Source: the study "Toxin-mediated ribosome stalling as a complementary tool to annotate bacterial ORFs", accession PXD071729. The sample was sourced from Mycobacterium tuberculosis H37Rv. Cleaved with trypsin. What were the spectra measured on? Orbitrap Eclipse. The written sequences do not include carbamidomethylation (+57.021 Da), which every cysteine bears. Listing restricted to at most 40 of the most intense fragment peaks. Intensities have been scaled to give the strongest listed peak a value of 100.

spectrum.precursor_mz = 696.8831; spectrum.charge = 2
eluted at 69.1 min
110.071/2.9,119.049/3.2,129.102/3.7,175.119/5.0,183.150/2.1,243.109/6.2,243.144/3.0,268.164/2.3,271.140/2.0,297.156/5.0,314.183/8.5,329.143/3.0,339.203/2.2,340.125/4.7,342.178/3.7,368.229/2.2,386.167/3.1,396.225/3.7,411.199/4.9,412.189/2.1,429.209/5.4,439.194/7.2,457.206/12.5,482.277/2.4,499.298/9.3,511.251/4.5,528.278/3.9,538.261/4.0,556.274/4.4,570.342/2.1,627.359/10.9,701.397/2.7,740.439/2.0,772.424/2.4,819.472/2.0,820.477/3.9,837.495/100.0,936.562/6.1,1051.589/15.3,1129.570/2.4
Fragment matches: y1 +R = 175.119, y5 = 499.298, y6 +A = 570.342, y7 +G = 627.359, y8 +I = 740.439, y9 +P = 837.495, y10 +V = 936.562, y11 +D = 1051.589, b4 = 243.109, b5 +V = 342.178, b6 +D = 457.206, b7 +V = 556.274, y5-NH3 = 482.277, y9-NH3 = 820.477, b6-H2O = 439.194, b7-H2O = 538.261, a5 = 314.183, a6 = 429.209, a7 = 528.278, internal PIG = 268.164, internal GGGV = 271.140, internal GGVD = 329.143, internal PIGA = 339.203
Peptide candidates: {"AGGGVDVPIGAPVAGR": 0.99}
Calculated monoisotopic mass: 1391.7521 Da | Precursor error: -0.3 ppm | Bonds covered: 9 of 15 | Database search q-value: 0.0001 | Source protein: Peptide synthetase MbtE (Peptide synthase) (mbtE, I6Y0L1) | Position in protein: 1284-1299 | Species: Mycobacterium tuberculosis | Order not fixed by the main ion series: A1-G4, P12-G15